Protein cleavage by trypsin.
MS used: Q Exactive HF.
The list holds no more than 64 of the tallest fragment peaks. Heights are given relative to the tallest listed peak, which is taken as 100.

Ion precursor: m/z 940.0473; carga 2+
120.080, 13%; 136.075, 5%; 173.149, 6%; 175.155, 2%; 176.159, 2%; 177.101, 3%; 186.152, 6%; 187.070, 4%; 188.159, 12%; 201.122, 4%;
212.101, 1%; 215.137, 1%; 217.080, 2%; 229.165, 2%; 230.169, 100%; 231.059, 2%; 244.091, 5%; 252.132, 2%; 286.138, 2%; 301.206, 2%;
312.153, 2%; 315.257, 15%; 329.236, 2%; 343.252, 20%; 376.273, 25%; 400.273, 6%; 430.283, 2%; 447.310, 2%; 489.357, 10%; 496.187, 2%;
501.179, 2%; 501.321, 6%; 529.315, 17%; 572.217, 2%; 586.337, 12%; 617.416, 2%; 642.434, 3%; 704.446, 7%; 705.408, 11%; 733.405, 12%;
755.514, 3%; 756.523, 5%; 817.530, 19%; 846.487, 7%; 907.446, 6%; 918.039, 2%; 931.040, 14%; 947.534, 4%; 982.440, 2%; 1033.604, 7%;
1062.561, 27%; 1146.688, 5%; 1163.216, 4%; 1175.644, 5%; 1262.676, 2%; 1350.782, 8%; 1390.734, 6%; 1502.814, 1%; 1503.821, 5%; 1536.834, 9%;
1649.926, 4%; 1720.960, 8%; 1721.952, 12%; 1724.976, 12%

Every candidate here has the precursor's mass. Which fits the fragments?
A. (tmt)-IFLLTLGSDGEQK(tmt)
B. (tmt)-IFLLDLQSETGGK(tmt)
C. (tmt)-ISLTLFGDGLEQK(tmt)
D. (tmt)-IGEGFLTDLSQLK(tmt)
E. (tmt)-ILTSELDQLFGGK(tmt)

Which one? D, (tmt)-IGEGFLTDLSQLK(tmt). b and y ions matched in the spectrum: 6 for A, 4 for B, 5 for C, 21 for D and 4 for E.

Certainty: 0.99
What each peak is: y1 = 376.273; y2 = 489.357; y3 = 617.416; y4 = 704.446; y5 = 817.530; y7 = 1033.604; y8 = 1146.688; y10 = 1350.782; y12 = 1536.834; b1 = 343.252; b2 = 400.273; b3 = 529.315; b4 = 586.337; b5 = 733.405; b6 = 846.487; b7 = 947.534; b8 = 1062.561; b9 = 1175.644; b10 = 1262.676; b11 = 1390.734; b12 = 1503.821; a1 = 315.257; a3 = 501.321; a5 = 705.408; precursor-H2O^2 = 931.040; int(GE) = 187.070; int(LS) = 201.122; int(LT) = 215.137; int(TD) = 217.080; int(GEG) = 244.091; F immonium = 120.080; intact tag = 230.169